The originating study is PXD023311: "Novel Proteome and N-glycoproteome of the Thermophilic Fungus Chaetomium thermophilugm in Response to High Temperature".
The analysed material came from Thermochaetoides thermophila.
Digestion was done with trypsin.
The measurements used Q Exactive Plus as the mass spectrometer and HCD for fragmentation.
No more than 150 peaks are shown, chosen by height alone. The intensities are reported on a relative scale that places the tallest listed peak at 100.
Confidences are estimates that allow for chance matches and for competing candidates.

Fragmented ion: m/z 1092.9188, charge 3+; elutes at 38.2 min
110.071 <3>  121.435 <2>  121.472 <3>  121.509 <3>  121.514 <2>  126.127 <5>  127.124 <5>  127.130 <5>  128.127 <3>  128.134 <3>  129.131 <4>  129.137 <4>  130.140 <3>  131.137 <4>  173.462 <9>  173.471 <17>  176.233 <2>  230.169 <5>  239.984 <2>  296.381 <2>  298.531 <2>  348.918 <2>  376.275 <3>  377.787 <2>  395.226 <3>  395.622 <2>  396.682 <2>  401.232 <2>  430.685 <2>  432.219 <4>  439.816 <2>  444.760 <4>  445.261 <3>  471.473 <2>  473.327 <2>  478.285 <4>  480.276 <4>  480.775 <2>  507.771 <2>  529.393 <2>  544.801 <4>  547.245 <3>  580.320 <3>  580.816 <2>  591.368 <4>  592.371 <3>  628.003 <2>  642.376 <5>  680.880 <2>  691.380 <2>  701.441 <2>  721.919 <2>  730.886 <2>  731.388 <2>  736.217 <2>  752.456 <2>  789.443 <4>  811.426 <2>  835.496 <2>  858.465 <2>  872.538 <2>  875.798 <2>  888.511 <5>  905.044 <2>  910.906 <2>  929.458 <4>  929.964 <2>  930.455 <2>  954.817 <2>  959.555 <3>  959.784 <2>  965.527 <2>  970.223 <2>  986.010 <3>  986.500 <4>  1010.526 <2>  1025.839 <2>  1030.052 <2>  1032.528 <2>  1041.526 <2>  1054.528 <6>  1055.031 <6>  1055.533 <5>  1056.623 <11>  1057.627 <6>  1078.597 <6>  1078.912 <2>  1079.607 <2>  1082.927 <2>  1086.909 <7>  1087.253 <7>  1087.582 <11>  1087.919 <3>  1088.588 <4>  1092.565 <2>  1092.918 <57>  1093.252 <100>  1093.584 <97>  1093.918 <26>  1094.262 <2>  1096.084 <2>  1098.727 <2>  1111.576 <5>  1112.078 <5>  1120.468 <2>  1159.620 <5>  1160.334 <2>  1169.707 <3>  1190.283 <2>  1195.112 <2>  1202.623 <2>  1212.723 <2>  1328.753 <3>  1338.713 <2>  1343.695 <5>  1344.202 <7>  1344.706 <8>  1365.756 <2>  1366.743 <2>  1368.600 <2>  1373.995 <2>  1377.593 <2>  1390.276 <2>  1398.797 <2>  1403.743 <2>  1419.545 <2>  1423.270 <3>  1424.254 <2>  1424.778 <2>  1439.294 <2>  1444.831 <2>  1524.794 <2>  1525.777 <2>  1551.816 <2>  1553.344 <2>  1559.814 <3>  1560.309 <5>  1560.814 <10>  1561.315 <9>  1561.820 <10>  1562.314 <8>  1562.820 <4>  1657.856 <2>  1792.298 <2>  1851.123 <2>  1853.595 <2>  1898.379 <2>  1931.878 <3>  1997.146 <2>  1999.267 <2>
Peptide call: (+229.16)-GGGLQFVAEAVTASLSGLLQEK(+229.16)DDQER 90%
Chemical formula: C136[13C]8H236N36[15N]2O48
Share of listed intensity explained: 53%
Protein: Protein kinase domain-containing protein (CTHT_0042880, G0SAN2)
Position in protein: 109-135
Observed mass: 3275.735 Da
Order not fixed by the main ion series: G1-G3, L4-Q5, E9-A10, V11-S16, G17-D23, Q25-E26
Peak assignments:
432.22  y3
547.25  y4
1559.81  y11
1195.11  y20²⁺
401.23  b3
642.38  b5
789.44  b6
888.51  b7
959.56  b8
1159.62  b10
1365.76  b23²⁺
1423.27  b24²⁺
1551.82  b26²⁺
1086.91  prec-H2O³⁺
1092.92  prec³⁺
230.17  tag ion
126.13  reporter ion
127.12  reporter ion
127.13  reporter ion
128.13  reporter ion
128.13  reporter ion
129.13  reporter ion
129.14  reporter ion
130.14  reporter ion
131.14  reporter ion
1087.25  prec-H2O³⁺ 13C
1087.58  prec-H2O³⁺ 13C2
1087.92  prec-H2O³⁺ 13C3
1093.25  prec³⁺ 13C
1093.58  prec³⁺ 13C2
1093.92  prec³⁺ 13C3